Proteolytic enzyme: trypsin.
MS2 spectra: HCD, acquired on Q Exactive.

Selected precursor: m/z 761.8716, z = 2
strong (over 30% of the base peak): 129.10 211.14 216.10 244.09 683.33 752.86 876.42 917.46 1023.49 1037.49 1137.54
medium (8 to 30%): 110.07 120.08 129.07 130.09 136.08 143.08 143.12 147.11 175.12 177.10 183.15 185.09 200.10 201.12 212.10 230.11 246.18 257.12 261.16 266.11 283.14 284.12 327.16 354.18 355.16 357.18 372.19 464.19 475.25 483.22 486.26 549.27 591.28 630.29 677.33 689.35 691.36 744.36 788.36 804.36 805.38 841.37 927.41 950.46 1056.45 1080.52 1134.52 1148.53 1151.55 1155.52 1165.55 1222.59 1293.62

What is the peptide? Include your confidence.
QTAAQFAQQGMDVK (almost certain, 99%)

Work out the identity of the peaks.
120.08 (immonium F), 129.10 (y1-H2O), 130.09 (y1-NH3), 147.11 (y1), 212.10 (b2-H2O), 230.11 (b2), 246.18 (y2), 283.14 (b3-H2O), 284.12 (b3-NH3), 354.18 (b4-H2O), 355.16 (b4-NH3), 372.19 (b4), 483.22 (b5-NH3), 549.27 (y5), 630.29 (b6-NH3), 677.33 (y6), 752.86 (prec-H2O++), 788.36 (y7-NH3), 805.38 (y7), 876.42 (y8), 1023.49 (y9), 1134.52 (y10-NH3), 1151.55 (y10), 1222.59 (y11), 1293.62 (y12)

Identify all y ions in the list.
y1, y2, y5, y6, y7, y8, y9, y10, y11 and y12.

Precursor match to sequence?
The calculated value is m/z 761.8696, and the resulting error is +2.7 ppm.